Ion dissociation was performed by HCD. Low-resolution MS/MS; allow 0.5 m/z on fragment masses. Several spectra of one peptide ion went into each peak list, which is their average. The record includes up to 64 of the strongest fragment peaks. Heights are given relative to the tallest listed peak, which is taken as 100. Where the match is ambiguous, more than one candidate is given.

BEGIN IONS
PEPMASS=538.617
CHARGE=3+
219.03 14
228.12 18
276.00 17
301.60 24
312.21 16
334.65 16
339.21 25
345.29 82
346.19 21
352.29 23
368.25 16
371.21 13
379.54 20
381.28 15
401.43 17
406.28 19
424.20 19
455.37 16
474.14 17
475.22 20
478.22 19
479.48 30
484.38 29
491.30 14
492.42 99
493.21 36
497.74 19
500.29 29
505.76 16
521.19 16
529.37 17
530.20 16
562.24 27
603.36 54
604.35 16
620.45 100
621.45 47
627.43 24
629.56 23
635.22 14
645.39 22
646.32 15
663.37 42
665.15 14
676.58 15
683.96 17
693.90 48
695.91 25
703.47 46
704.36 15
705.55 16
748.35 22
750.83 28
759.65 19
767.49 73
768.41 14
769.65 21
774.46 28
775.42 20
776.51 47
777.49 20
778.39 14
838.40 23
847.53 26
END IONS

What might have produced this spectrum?
TPTSLYLAM[Oxidation]QFGIR (0.99)

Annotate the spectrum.
y3 at 345.29, y4 at 492.42, b5 at 500.29, y5-NH3 at 603.36, y5-NH3 iso1 at 604.35, y5 at 620.45, y5 iso1 at 621.45, b6-H2O at 645.39, b6 at 663.37, y6 at 767.49, y6 iso1 at 768.41, b7 at 776.51, b7 iso1 at 777.49, y7 at 838.40, b8 at 847.53

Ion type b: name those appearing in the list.
b5, b6, b7 and b8.

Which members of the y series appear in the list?
y3, y4, y5, y6 and y7.